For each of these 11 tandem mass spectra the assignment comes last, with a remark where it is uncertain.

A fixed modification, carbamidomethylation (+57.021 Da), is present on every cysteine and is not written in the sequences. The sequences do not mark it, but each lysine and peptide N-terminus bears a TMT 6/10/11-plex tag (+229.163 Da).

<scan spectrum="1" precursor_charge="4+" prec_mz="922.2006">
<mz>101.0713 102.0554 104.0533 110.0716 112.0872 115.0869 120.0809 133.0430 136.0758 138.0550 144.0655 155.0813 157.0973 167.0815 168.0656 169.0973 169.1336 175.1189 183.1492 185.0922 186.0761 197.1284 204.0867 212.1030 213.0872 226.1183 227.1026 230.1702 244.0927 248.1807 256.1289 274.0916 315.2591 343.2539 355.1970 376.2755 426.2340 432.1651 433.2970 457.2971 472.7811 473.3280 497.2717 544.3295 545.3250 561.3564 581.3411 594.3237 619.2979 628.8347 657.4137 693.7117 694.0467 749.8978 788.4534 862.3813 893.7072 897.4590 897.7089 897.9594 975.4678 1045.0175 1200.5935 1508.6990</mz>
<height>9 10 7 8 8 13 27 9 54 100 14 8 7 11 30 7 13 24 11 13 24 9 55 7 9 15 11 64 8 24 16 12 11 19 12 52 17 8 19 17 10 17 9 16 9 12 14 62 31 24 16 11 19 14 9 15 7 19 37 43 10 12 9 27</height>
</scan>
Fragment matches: y1 = 175.1189, y5 = 619.2979, y7 = 862.3813, y8 = 975.4678, y12 = 1508.6990, y17++ = 1045.0175, b1 = 343.2539, b2 = 457.2971, b3 = 544.3295, b4 = 657.4137, b5 = 788.4534, b6++ = 472.7811, b8++ = 594.3237, y3-NH3 = 432.1651, y20-H3PO4++ = 1200.5935, b9-H3PO4++ = 628.8347, b11-H3PO4++ = 749.8978, a1 = 315.2591, precursor-H3PO4++++ = 897.4590, int. PVLRD = 581.3411, Imm-Q = 101.0713, Imm-E = 102.0554, Imm-M = 104.0533, Imm-R-NH3 = 112.0872, Imm-C(cam) = 133.0430, Imm-Y = 136.0758, cleaved tag = 230.1702, b3 M+1 = 545.3250, precursor-H3PO4++++ M+1 = 897.7089, precursor-H3PO4++++ M+2 = 897.9594
Top hit: LNSIMRQDS[Phospho]LEPVLRDPCYLINEGICNR with an M+1 precursor
Confidence: confident
Modified residues: phosphorylation on S9; Calculated mass: 3683.7826 Da; Share of listed intensity explained: 50%; Cleavages seen: 13 of 27; Measured neutral mass: 3684.773 Da (M+1 peak)

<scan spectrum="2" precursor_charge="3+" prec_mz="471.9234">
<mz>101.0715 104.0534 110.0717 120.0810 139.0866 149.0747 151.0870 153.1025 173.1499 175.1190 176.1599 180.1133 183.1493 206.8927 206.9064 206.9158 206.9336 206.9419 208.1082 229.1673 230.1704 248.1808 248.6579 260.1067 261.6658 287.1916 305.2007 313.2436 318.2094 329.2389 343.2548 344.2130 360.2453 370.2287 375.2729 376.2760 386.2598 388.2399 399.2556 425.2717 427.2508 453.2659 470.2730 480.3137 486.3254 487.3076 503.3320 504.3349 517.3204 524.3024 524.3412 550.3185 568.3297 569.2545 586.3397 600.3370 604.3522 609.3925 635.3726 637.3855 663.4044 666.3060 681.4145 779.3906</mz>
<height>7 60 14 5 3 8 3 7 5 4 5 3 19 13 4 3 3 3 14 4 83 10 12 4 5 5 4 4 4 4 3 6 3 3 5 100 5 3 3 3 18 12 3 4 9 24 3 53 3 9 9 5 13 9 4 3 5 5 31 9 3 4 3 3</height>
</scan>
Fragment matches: y1 = 376.2760, y2 = 504.3349, y3 = 635.3726, b1 = 287.1916, b2 = 388.2399, b3 = 569.2545, b4 = 666.3060, b5 = 779.3906, y2-H2O = 486.3254, y2-NH3 = 487.3076, b2-H2O = 370.2287, b4-H3PO4 = 568.3297, b5-H3PO4 = 681.4145, a2 = 360.2453, int. MQ = 260.1067, Imm-Q = 101.0715, Imm-M = 104.0534, cleaved tag = 230.1704
Top hit: GTT[Phospho]PLMQK
Confidence: confident
Modified residues: phosphorylation on T3; Calculated mass: 1412.7504 Da; Share of listed intensity explained: 60%; Cleavages seen: 7 of 7; Measured neutral mass: 1412.748 Da

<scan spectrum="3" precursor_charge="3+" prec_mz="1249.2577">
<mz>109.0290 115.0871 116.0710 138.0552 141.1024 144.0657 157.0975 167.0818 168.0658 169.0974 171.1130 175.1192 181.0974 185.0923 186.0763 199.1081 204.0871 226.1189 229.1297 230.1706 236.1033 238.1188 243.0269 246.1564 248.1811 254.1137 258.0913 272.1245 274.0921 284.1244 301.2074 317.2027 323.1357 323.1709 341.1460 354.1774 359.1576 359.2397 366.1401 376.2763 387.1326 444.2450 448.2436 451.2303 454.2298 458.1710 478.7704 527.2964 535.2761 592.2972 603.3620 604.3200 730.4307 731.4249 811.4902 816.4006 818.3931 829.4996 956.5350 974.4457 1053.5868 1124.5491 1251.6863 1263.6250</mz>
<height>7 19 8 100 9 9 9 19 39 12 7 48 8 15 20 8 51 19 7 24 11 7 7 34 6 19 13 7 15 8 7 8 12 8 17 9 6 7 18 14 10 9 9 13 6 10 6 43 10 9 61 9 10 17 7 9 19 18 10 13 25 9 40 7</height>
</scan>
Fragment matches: no assignments
Top hit: none found
Measured neutral mass: 3744.751 Da

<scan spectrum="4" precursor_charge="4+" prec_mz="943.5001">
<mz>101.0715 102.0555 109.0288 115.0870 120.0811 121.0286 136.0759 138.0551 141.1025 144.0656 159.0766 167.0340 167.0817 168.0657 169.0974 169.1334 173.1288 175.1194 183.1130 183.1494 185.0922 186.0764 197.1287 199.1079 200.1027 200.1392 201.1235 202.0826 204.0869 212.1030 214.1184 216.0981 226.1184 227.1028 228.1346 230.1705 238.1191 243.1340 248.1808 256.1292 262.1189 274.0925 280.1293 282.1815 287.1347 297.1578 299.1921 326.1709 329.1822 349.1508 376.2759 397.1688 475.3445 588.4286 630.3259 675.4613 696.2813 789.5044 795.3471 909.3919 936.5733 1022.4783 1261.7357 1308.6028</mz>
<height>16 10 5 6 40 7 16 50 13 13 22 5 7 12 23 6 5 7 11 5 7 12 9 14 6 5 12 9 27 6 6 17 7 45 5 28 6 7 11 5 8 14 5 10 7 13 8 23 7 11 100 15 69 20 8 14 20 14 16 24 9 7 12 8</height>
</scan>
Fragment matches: no assignments
Top hit: not identified
Measured neutral mass: 3769.971 Da

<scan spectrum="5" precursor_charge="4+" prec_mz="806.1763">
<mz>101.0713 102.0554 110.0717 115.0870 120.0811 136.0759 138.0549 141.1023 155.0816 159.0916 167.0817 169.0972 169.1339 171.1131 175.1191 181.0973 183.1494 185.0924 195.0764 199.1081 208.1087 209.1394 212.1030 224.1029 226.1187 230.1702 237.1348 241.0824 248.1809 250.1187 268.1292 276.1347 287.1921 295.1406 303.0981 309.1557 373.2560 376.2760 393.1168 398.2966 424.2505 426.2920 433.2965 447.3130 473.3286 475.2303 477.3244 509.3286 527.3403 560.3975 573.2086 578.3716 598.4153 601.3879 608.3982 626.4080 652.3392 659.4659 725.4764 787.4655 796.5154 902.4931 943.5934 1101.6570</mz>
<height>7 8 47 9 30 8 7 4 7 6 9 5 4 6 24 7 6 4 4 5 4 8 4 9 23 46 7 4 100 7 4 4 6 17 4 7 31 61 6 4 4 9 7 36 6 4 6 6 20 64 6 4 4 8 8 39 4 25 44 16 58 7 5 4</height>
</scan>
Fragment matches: no assignments
Top hit: none found
Measured neutral mass: 3220.676 Da

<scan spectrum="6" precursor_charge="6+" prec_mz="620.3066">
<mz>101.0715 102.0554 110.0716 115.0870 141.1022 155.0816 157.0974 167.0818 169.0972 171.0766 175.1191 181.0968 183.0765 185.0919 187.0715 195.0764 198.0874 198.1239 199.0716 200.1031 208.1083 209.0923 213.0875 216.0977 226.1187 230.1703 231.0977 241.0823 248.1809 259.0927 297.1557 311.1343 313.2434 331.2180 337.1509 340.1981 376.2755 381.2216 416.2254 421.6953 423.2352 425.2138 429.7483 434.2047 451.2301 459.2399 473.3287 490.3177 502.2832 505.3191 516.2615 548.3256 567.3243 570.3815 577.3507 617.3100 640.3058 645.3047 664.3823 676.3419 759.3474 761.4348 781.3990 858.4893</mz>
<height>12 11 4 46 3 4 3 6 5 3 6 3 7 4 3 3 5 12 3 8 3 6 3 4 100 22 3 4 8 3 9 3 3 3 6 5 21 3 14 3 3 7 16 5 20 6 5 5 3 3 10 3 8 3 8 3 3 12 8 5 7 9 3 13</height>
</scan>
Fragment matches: no assignments
Top hit: no confident match
Measured neutral mass: 3715.796 Da

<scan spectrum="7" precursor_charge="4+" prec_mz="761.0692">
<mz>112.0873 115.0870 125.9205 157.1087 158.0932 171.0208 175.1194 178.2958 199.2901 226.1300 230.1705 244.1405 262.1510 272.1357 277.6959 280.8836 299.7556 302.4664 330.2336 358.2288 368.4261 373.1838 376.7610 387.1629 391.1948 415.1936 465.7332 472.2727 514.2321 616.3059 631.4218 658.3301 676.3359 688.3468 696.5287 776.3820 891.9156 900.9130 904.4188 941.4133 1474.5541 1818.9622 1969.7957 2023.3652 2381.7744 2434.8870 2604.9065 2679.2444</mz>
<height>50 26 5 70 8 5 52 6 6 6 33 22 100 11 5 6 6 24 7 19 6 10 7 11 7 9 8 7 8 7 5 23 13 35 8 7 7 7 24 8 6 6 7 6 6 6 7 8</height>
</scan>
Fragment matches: no assignments
Top hit: none found
Measured neutral mass: 3040.248 Da

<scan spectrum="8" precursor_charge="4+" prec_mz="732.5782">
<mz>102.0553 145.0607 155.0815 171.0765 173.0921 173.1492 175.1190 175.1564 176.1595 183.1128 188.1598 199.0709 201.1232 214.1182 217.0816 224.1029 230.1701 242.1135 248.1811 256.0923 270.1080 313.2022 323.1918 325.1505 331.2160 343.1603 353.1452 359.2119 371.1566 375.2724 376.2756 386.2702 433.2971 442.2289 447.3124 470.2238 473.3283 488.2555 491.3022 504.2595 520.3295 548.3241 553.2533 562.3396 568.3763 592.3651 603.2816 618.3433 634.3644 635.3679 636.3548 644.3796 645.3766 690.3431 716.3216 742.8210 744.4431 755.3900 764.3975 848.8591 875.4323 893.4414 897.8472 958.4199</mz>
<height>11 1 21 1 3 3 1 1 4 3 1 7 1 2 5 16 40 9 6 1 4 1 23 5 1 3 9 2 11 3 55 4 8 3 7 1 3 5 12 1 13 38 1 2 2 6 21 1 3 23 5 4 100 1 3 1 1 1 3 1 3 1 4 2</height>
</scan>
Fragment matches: no assignments
Top hit: unknown
Measured neutral mass: 2926.284 Da

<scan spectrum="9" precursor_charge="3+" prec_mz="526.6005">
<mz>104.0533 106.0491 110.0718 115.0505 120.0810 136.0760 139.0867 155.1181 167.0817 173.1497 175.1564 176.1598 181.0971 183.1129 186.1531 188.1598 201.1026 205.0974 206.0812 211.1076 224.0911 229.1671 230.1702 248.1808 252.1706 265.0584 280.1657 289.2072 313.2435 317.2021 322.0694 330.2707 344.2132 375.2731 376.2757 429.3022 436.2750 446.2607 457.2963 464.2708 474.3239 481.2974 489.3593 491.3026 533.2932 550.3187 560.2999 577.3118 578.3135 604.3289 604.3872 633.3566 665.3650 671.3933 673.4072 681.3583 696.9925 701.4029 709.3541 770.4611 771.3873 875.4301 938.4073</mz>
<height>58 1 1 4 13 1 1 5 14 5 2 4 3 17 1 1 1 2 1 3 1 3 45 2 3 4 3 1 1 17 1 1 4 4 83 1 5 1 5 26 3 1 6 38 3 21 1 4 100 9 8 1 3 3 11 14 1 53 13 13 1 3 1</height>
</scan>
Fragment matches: y1 = 376.2757, y2 = 491.3026, y3 = 604.3872, y4 = 771.3873, b1 = 317.2021, b2 = 464.2708, b3 = 578.3135, b4 = 709.3541, y4-H3PO4 = 673.4072, y5-H3PO4 = 770.4611, b2-H2O = 446.2607, b3-H2O = 560.2999, b6-H3PO4 = 875.4301, a1 = 289.2072, a2 = 436.2750, a3 = 550.3187, a4 = 681.3583, int. PS[Phospho] = 265.0584, Imm-M = 104.0533, Imm-F = 120.0810, cleaved tag = 230.1702
Top hit: SFNMPS[Phospho]LDK with an M+1 precursor
Confidence: probable
Modified residues: phosphorylation on S6; Calculated mass: 1575.7774 Da; Share of listed intensity explained: 72%; Cleavages seen: 8 of 8; Measured neutral mass: 1576.780 Da (M+1 peak)

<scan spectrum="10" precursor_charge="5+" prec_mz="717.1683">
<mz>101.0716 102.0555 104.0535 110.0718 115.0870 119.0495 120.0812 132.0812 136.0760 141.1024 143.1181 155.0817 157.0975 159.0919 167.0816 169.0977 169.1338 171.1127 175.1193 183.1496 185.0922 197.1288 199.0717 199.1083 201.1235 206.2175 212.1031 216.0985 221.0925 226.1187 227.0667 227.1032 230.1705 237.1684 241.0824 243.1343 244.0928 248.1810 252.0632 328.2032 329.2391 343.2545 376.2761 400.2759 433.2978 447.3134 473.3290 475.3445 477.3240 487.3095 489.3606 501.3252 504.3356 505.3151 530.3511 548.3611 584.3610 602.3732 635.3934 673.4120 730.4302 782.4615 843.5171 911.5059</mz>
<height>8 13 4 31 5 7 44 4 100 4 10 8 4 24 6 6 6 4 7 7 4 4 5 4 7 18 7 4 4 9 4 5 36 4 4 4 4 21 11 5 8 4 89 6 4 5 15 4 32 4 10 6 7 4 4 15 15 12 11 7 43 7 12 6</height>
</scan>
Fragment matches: no assignments
Top hit: no confident match
Measured neutral mass: 3580.805 Da

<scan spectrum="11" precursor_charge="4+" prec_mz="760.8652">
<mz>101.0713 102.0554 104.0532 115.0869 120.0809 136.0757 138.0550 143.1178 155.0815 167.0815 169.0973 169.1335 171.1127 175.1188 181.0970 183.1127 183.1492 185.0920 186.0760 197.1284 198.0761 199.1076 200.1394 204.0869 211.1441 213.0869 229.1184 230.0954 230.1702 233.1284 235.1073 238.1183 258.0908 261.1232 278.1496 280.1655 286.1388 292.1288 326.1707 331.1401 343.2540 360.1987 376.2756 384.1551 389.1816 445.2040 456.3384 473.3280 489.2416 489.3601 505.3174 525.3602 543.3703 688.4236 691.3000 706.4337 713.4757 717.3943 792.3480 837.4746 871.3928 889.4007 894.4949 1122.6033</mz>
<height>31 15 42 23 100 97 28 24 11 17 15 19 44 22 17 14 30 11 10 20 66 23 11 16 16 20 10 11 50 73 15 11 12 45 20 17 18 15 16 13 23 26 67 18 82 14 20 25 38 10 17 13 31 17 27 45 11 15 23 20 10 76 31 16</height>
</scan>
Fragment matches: no assignments
Top hit: unassigned
Measured neutral mass: 3039.432 Da

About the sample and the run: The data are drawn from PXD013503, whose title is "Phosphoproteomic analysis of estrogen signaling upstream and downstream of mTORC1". The origin of the sample is Homo sapiens. Spectrometer: Q Exactive.